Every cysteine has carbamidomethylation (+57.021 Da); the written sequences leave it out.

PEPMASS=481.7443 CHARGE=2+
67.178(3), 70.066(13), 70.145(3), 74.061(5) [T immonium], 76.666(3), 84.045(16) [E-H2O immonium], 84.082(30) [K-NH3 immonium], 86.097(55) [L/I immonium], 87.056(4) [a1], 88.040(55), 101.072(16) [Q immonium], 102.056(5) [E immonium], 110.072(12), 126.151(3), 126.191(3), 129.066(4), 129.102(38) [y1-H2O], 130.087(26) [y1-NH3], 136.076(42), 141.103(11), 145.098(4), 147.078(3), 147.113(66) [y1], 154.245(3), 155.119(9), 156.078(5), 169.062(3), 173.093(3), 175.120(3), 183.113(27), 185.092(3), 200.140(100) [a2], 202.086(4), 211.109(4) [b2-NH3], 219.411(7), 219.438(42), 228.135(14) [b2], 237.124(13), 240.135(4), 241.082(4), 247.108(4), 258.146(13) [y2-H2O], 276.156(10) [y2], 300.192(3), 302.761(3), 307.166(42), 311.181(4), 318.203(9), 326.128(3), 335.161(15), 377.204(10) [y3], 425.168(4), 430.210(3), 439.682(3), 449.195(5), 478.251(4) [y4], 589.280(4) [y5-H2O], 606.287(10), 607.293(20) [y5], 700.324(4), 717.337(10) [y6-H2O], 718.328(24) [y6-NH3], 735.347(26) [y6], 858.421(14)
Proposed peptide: NLQETTEK
Probability: 0.99
Other contenders: none
Elemental formula: C39H67N11O17
Precursor mass error: +2.5 ppm
Intensity explained: 54%
Backbone bonds with an ion: 6 of 7
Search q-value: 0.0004

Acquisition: Sample species: Drosophila melanogaster. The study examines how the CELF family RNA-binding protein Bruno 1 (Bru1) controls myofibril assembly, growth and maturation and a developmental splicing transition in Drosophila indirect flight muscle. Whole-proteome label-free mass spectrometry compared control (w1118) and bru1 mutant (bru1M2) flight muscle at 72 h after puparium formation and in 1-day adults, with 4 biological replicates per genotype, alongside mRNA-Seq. Conditions of this sample: material: flight muscle. Enzyme used for proteolysis: trypsin. The measurements used Q Exactive HF as the mass spectrometer and HCD for fragmentation.